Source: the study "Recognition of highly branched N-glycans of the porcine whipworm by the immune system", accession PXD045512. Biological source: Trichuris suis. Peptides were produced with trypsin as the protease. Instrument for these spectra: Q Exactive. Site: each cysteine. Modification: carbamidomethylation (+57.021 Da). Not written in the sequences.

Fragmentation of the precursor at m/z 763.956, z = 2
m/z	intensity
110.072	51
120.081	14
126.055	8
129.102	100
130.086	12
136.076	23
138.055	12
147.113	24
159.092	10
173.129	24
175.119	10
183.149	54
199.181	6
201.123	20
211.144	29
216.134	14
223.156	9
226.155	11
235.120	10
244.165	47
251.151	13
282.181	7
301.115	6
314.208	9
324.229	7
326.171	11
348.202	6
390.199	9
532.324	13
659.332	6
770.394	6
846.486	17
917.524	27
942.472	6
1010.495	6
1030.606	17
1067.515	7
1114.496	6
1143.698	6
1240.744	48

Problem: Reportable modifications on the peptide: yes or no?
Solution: Modifications to report: none.

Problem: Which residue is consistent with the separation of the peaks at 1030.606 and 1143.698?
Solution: The difference is 113.092, which corresponds to leucine or isoleucine (L/I), residue mass 113.084.

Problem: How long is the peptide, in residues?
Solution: 14 residues in total.

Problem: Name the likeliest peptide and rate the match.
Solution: ASKPLLASQVPLFR (0.99)

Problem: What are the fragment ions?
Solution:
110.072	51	none
120.081	14	immonium F
126.055	8	none
129.102	100	none
130.086	12	none
136.076	23	none
138.055	12	none
147.113	24	none
159.092	10	none
173.129	24	none
175.119	10	y1
183.149	54	none
199.181	6	none
201.123	20	none
211.144	29	none
216.134	14	none
223.156	9	none
226.155	11	none
235.120	10	none
244.165	47	none
251.151	13	none
282.181	7	none
301.115	6	none
314.208	9	none
324.229	7	PLL internal
326.171	11	none
348.202	6	none
390.199	9	none
532.324	13	y4
659.332	6	none
770.394	6	none
846.486	17	y7
917.524	27	y8
942.472	6	none
1010.495	6	none
1030.606	17	y9
1067.515	7	none
1114.496	6	none
1143.698	6	y10
1240.744	48	y11

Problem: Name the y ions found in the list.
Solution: y1, y4, y7, y8, y9, y10 and y11.

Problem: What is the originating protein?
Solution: Insulin-degrading enzyme (M513_00656, A0A085MMI4), residues 756 to 769; number of other genes with the same peptide: 1.

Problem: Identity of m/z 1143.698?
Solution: m/z 1143.698 = y10; the last 10 residues (LLASQVPLFR), charge 1+.